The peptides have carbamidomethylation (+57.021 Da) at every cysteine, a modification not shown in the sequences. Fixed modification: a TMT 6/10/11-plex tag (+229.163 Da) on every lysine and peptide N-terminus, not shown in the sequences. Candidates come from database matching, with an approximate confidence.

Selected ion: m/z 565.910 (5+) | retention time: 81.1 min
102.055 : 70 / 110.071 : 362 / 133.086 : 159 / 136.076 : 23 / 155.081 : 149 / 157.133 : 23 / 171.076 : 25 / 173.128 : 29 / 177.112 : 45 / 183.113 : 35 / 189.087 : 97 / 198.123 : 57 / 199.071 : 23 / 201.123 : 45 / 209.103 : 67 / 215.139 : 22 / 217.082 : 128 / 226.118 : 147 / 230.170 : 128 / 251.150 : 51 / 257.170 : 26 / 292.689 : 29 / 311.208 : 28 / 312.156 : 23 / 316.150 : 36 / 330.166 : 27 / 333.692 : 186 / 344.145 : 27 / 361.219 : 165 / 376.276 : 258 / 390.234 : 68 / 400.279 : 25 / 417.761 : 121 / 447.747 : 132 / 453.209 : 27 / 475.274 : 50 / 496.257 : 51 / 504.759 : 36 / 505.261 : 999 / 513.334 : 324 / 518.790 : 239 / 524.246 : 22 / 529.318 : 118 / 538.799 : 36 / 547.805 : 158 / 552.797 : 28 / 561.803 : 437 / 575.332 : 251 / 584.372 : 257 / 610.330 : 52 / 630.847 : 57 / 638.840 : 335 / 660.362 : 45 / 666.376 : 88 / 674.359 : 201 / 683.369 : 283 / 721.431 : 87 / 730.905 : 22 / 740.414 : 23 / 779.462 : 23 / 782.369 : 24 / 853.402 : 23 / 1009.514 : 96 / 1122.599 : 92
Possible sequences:
1. AVEHLDDLPGALSELSDLHAHK 99%
Modified residues: only the fixed ones
Elemental formula: C119[13C]8H203N31[15N]2O39
Intensity explained: 90%
Residues whose order the peaks leave open: A1-V2, S13-E14
Explained peaks: imm E at 102.055; imm H at 110.071; int PG at 155.081; int LS-CO at 173.128; int LS-H2O at 183.113; int SE-CO at 189.087; int SE-H2O at 199.071; int LS at 201.123; int HA at 209.103; int SE at 217.082; int PGA at 226.118; intact tag at 230.170; int HL at 251.150; y2(2+) at 257.170; y3(2+) at 292.689; int LSE-H2O at 312.156; int LSD at 316.150; int LSE at 330.166; b4(2+) at 333.692; int LDD at 344.145; y4(2+) at 361.219; y1 at 376.276; b5(2+) at 390.234; b2 at 400.279; y5(2+) at 417.761; b6(2+) at 447.747; int SDLH at 453.209; y6(2+) at 475.274; b7-H2O(2+) at 496.257; b7(2+) at 505.261; y2 at 513.334; y7(2+) at 518.790; b3 at 529.318; b8-H2O(2+) at 552.797; b8(2+) at 561.803; y8(2+) at 575.332; y3 at 584.372; b9(2+) at 610.330; y9-H2O(2+) at 630.847; b10(2+) at 638.840; b4 at 666.376; b11(2+) at 674.359; y10(2+) at 683.369; y4 at 721.431; b12(2+) at 730.905; b5 at 779.462; b7 at 1009.514; b8 at 1122.599

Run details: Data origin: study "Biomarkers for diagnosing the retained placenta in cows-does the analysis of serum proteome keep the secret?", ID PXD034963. The sample under study is from Bos taurus. Experimental condition: material: serum; time: 12-24 h after calving; mixed groups: retained placenta and physiologic puerperium samples plus pooled internal standard. Enzyme: trypsin. Measurements were performed with Q Exactive as the instrument.